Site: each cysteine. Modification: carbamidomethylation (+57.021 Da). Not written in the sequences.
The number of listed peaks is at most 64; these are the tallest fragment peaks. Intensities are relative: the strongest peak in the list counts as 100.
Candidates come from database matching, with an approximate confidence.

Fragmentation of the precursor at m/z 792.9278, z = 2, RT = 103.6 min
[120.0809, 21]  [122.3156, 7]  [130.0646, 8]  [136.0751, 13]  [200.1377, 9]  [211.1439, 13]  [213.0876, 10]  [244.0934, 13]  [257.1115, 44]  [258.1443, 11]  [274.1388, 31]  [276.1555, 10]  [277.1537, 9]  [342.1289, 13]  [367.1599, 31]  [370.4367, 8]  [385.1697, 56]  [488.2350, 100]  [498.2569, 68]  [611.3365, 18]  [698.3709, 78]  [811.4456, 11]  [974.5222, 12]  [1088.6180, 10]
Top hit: [Formyl]-LDQLIYIPLPDEK [90%]
Modifications: formylation on the N-terminus; Intensity explained: 84%; Bond coverage: 8 of 12; Protein: Transitional endoplasmic reticulum ATPase (VCP, P55072); Neutral mass: 1583.841 Da
Ions assigned:
276.1555  y2
488.2350  y4
698.3709  y6
811.4456  y7
974.5222  y8
257.1115  b2
385.1697  b3
498.2569  b4
611.3365  b5
258.1443  y2-H2O
367.1599  b3-H2O
211.1439  internal IP
213.0876  internal PD
244.0934  internal DQ
277.1537  internal IY
342.1289  internal PDE
136.0751  immonium Y

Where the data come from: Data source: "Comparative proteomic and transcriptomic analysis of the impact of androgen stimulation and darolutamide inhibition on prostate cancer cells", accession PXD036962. This one is from Homo sapiens. The sample: strain: VCaP; material: prostate cancer cell line. Digestion enzyme: trypsin. The measurements used Q Exactive Plus as the mass spectrometer and HCD for fragmentation.